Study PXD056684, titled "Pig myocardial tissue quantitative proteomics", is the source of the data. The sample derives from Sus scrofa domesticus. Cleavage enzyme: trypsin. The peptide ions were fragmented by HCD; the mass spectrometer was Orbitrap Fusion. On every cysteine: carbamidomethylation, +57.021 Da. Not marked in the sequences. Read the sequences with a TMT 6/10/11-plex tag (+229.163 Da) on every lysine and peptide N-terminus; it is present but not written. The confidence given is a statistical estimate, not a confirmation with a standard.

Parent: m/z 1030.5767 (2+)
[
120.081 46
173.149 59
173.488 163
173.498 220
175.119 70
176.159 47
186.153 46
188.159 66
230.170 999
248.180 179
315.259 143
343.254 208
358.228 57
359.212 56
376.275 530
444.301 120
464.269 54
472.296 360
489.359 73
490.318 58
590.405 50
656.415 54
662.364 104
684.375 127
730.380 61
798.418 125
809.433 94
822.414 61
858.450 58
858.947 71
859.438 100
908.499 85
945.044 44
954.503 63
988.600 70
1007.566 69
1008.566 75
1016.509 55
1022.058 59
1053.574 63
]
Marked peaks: 376.275 -> y1 +K, 662.364 -> y4 +GND, 809.433 -> y5 +F, 908.499 -> y6 +V, 1007.566 -> y7 +V, 343.254 -> b1 +L, 472.296 -> b2 +E, 684.375 -> b4 +PD, 798.418 -> b5 +N, 954.503 -> b7 +VG, 1053.574 -> b8 +V, 315.259 -> a1, 444.301 -> a2, 1022.058 -> parent-NH3(2+), 120.081 -> immonium F, 230.170 -> whole tag, 1008.566 -> y7+i
Peptide candidates:
1. LEPDNVGVVVFGNDK, 99%
Mods: only the fixed ones; Elemental formula: C87[13C]8H152N20[15N]2O28; Calculated monoisotopic mass: 2059.1356 Da; Explained intensity: 65%; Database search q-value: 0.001; Measured neutral mass: 2059.139 Da; Residues whose order the peaks leave open: P3-D4, V6-G7, G12-D14